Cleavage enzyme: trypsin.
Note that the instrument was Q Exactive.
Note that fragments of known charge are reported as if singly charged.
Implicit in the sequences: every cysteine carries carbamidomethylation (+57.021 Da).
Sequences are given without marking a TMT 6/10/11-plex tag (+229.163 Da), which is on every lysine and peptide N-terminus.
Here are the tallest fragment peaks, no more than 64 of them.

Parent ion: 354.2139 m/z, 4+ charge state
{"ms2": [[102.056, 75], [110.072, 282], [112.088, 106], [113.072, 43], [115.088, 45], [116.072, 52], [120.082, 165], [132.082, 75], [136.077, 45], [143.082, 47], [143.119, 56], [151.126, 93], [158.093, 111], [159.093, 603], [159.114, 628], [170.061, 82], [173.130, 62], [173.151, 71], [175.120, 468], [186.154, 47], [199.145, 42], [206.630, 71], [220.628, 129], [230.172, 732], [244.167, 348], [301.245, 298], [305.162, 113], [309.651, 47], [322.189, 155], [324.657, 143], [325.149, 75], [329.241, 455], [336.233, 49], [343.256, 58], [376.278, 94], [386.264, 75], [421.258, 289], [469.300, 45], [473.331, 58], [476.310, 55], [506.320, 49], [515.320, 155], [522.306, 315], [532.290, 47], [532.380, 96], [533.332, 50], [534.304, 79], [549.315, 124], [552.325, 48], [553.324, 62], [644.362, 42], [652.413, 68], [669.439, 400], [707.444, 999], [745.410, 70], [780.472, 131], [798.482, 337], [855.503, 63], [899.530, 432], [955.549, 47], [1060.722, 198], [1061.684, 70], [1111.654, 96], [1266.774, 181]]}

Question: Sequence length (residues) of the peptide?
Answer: Residues: 7.

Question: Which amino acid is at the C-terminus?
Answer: Arginine, symbol R.

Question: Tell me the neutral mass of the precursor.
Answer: Computed: 1412.826 Da. Method: (m/z − 1.00728) × 4.

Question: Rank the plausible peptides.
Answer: VWTEHKR
Conf.: 99%

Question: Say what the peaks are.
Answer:
| m/z | ion |
|---|---|
| 175.12 | y1 |
| 532.38 | y2 |
| 669.44 | y3 |
| 798.48 | y4 |
| 899.53 | y5 |
| 329.24 | b1 |
| 515.32 | b2 |
| 745.41 | b4 |
| 158.09 | y1-17 |
| 652.41 | y3-17 |
| 780.47 | y4-18 |
| 534.30 | y6-18^2 |
| 301.25 | a1 |
| 102.06 | imm(E) |
| 110.07 | imm(H) |
| 112.09 | imm(R-17) |
| 159.09 | imm(W) |
| 230.17 | tag ion |